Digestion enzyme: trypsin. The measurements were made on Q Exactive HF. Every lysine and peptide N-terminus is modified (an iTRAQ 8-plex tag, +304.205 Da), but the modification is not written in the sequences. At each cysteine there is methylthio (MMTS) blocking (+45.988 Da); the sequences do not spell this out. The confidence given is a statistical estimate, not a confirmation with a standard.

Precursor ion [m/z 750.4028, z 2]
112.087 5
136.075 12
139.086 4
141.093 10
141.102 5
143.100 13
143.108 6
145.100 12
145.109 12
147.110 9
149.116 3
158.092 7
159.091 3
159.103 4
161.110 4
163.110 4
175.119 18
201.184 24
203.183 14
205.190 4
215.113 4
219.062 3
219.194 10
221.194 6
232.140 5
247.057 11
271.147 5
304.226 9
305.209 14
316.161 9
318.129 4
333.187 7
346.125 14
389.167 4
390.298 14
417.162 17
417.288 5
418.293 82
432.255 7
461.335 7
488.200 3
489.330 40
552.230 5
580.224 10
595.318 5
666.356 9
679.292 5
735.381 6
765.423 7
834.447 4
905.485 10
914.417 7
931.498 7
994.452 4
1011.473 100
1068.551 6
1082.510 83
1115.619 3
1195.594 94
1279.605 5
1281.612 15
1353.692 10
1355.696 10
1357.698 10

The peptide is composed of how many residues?
It has 11 residues.

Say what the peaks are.
175.119 = y1, 232.140 = y2, 333.187 = y3, 432.255 = y4, 595.318 = y5, 666.356 = y6, 765.423 = y7, 914.417 = y8, 1011.473 = y9, 1082.510 = y10, 418.293 = b1, 489.330 = b2, 735.381 = b4, 834.447 = b5, 905.485 = b6, 1068.551 = b7, 158.092 = y1-NH3, 215.113 = y2-NH3, 316.161 = y3-NH3, 994.452 = y9-NH3, 390.298 = a1, 461.335 = a2, 219.062 = int PC-CO, 247.057 = int PC, 346.125 = int PCV, 417.162 = int APCV, 580.224 = int PCVAY, 679.292 = int PCVAYV, 112.087 = immonium R-NH3, 136.075 = immonium Y, 305.209 = tag ion

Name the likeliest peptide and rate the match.
LAPCVAYVTGR
Confidence in the match: firm
Alternatives: n/a

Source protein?
Probable non-specific lipid-transfer protein 3 (LTP3, Q84N29), residues 40 to 50; the same sequence is also encoded elsewhere (other genes: 4).

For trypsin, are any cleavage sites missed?
Missed sites: 0.

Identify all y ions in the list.
y1, y2, y3, y4, y5, y6, y7, y8, y9 and y10.

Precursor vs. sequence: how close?
Theoretical m/z 750.4044; mass error -2.2 ppm.